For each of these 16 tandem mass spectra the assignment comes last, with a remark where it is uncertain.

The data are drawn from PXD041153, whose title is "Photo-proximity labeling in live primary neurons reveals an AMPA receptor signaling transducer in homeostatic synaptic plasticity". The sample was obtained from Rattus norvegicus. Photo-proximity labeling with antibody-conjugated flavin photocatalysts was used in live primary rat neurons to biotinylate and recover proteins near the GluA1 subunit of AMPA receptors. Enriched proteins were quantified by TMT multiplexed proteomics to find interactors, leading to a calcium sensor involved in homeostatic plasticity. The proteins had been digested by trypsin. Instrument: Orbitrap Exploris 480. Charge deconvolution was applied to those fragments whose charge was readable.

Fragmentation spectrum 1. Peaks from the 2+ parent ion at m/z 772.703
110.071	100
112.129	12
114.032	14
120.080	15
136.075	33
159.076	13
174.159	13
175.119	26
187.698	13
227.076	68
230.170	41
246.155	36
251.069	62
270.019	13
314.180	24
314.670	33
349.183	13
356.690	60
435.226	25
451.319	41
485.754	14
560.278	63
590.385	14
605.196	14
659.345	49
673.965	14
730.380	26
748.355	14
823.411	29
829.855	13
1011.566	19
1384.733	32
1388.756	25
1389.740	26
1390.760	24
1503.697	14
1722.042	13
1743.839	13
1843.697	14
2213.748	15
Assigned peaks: none made
Top hit: unidentified

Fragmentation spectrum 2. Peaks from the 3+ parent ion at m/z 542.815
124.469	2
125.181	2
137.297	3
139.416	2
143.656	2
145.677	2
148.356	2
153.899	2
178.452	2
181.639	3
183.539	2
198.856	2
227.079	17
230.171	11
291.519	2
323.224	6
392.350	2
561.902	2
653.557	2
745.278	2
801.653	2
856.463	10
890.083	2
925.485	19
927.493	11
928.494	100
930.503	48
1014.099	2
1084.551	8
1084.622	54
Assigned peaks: none made
Top hit: none found

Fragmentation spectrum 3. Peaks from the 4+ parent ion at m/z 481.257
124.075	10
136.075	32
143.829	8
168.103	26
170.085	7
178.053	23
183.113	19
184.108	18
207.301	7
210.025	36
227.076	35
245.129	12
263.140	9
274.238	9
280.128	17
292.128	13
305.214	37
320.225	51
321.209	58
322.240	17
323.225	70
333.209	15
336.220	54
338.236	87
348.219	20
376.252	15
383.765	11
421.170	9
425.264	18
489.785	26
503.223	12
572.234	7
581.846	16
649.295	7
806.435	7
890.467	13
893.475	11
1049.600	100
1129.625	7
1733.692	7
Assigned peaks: none made
Top hit: no peptide assigned

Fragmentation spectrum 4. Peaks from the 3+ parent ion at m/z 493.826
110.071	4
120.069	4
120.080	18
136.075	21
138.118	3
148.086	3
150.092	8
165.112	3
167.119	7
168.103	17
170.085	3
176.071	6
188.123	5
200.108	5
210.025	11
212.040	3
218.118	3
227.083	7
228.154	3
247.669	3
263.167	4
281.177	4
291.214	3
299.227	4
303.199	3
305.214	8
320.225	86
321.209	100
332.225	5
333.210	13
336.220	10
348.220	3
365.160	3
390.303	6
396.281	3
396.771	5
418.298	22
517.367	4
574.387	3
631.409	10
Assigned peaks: none made
Top hit: no confident match

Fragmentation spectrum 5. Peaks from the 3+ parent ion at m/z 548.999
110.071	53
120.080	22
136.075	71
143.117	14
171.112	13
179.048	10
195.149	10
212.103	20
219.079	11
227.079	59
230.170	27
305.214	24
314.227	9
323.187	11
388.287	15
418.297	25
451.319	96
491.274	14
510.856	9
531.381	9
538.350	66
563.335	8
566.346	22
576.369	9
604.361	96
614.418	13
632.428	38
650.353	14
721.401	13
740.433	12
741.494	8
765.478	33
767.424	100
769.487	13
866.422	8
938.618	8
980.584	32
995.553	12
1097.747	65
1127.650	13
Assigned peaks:
ion	m/z
y1 +K(tmtpro)	451.319
y2 +S	538.350
y5 +GGL	765.478
b2 +(tmtpro)-GE	491.274
b3 +L	604.361
b4 +Y	767.424
a3	576.369
internal-IG-CO	143.117
internal-IG	171.112
immonium Y	136.075
intact tag	305.214
Top hit: (tmtpro)-GELYIGGLSK(tmtpro)
Certainty: fairly confident, 90%
Mods: a TMTpro tag on the N-terminus and a TMTpro tag on K10; Calculated mass: 1643.9744 Da; Matched intensity: 48%; Bonds covered: 6 of 9

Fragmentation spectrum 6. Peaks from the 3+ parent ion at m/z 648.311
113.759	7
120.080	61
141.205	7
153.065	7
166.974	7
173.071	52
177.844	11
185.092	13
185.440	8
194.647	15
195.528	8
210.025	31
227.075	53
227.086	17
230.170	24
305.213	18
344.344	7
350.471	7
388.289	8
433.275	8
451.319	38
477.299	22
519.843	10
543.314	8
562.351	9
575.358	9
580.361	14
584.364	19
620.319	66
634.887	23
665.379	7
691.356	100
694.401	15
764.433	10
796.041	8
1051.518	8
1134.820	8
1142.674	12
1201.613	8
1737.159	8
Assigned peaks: none made
Top hit: not identified

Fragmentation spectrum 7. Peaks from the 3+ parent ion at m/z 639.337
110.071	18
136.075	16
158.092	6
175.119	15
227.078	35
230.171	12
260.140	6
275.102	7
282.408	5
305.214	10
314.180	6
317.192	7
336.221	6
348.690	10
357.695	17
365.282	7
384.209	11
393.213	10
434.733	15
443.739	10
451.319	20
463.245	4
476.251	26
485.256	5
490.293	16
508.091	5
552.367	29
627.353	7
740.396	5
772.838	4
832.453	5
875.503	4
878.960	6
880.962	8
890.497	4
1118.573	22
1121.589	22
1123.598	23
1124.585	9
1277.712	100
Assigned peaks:
ion	m/z
y1 +K(tmtpro)	451.319
y13 2+	880.962
b3 +(ac)-LEV	384.209
b5 +RS	627.353
b5 2+	314.180
b6 2+ +S	357.695
b7 2+ +A	393.213
b6-H2O 2+	348.690
intact tag	305.214
Top hit: (ac)-LEVRSSAMDSISFK(tmtpro)
Certainty: doubtful, 25%
Competing matches: something else (leaning, 75%)

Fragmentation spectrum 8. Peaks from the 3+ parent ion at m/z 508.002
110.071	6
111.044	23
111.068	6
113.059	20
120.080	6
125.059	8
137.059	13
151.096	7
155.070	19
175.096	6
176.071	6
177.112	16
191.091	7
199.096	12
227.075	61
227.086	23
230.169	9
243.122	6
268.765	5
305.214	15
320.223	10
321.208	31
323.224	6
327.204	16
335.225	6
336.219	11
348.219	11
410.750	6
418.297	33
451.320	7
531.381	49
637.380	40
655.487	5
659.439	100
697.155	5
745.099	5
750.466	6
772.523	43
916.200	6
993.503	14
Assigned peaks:
ion	m/z
y1 +K(tmtpro)	451.320
y3 +EG	637.380
y4 +I	750.466
b1 +(tmtpro)-I	418.297
b2 +I	531.381
b3 +Q	659.439
b4 +L	772.523
intact tag	305.214
Top hit: (tmtpro)-IIQLIEGK(tmtpro)
Certainty: fairly confident, 85%
Competing matches: something else (doubtful, 15%)
Mods: a TMTpro tag on the N-terminus and a TMTpro tag on K8; Calculated mass: 1520.9787 Da; Matched intensity: 43%; Bonds covered: 6 of 7

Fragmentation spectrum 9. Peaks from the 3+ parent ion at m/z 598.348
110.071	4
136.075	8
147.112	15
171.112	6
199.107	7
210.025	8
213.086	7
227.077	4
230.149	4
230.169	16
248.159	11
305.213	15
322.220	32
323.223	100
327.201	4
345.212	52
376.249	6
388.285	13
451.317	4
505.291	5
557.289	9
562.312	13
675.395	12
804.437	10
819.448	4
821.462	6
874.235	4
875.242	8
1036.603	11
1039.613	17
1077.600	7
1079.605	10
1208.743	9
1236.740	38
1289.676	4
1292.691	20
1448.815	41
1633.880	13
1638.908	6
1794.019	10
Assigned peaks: none made
Top hit: not identified

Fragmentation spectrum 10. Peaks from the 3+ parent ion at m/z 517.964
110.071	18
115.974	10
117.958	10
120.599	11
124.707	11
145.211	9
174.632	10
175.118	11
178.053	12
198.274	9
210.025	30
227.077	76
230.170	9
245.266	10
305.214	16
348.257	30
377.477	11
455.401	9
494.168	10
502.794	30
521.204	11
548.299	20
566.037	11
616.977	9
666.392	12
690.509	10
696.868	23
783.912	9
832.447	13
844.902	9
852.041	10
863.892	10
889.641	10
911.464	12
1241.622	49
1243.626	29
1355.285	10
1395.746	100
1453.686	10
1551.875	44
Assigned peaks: none made
Top hit: no reliable match

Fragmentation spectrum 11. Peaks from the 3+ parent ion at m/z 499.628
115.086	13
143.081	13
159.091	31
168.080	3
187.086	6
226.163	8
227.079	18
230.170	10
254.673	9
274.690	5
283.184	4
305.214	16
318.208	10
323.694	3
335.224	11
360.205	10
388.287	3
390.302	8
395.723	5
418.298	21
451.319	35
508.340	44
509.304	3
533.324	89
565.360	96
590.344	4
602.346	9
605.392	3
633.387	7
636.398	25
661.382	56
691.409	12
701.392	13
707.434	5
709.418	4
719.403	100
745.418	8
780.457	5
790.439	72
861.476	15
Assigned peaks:
ion	m/z
y1 +K(tmtpro)	451.319
y1 2+	226.163
y2 +G	508.340
y2 2+	254.673
y3 +Q	636.398
y4 +A	707.434
b1 +(tmtpro)-I	418.298
b5	790.439
b6 +A	861.476
b3-NH3	602.346
a1	390.302
intact tag	305.214
Top hit: (tmtpro)-ISNNGAQGK(tmtpro)
Certainty: leaning, 80%
Competing matches: something else (doubtful, 20%)

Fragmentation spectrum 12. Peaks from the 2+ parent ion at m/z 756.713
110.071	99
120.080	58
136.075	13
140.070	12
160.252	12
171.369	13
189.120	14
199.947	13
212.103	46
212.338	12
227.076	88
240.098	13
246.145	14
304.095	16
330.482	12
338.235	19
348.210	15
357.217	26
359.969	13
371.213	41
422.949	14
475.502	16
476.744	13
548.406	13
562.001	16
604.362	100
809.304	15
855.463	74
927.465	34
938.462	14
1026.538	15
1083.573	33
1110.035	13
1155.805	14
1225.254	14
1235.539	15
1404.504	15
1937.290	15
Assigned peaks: none made
Top hit: unassigned

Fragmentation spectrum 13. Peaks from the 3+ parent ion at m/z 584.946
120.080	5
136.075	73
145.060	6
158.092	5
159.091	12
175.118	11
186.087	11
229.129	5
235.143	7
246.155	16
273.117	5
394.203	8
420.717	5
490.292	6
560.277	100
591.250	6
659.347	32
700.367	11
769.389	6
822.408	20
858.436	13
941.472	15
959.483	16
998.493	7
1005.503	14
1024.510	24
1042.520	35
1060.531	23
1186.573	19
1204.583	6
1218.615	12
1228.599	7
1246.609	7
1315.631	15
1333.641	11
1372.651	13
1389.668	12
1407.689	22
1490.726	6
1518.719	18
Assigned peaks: none made
Top hit: no reliable match

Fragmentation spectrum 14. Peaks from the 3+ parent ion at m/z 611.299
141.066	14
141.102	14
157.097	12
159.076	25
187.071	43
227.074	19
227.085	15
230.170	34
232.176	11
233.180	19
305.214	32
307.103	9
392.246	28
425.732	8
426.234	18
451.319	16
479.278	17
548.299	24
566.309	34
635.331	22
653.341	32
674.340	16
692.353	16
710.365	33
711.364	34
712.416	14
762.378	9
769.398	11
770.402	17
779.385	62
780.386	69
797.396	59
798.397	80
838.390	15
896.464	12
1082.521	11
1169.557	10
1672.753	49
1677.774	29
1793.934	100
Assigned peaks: none made
Top hit: none found

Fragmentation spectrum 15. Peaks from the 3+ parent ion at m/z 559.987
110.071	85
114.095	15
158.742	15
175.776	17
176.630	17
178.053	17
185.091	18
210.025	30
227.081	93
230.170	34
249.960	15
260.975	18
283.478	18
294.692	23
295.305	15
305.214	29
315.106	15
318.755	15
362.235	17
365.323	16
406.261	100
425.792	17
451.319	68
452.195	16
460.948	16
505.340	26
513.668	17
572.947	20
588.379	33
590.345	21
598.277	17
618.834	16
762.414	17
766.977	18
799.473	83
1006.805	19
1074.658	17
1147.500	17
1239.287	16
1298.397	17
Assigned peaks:
ion	m/z
y1 +K(tmtpro)	451.319
y2 +H	588.379
y2 2+	294.692
y4 +PN	799.473
b1 +(tmtpro)-T	406.261
b3 +PS	590.345
immonium H	110.071
intact tag	305.214
Top hit: (tmtpro)-TPSSTTPNHK(tmtpro)
Certainty: leaning, 65%
Competing matches: something else (doubtful, 35%)

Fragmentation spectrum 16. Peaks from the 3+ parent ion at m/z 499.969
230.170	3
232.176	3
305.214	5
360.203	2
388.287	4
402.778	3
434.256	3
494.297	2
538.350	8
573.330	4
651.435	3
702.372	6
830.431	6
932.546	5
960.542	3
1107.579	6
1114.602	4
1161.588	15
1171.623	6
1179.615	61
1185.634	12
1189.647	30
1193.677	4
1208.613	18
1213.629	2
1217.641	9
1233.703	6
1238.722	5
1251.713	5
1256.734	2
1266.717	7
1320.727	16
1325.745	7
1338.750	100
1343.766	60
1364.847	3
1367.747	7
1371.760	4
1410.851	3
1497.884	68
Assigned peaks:
ion	m/z
y2 +SK(tmtpro)	538.350
y3 +I	651.435
b1 +(tmtpro)-E	434.256
b3 2+ +RE	360.203
b6 +AGI	960.542
b2-NH3	573.330
b3-NH3	702.372
b5-NH3	830.431
a6	932.546
prec	1497.884
intact tag	305.214
Top hit: (tmtpro)-EREAGISK(tmtpro)
Certainty: leaning, 75%
Competing matches: something else (doubtful, 25%)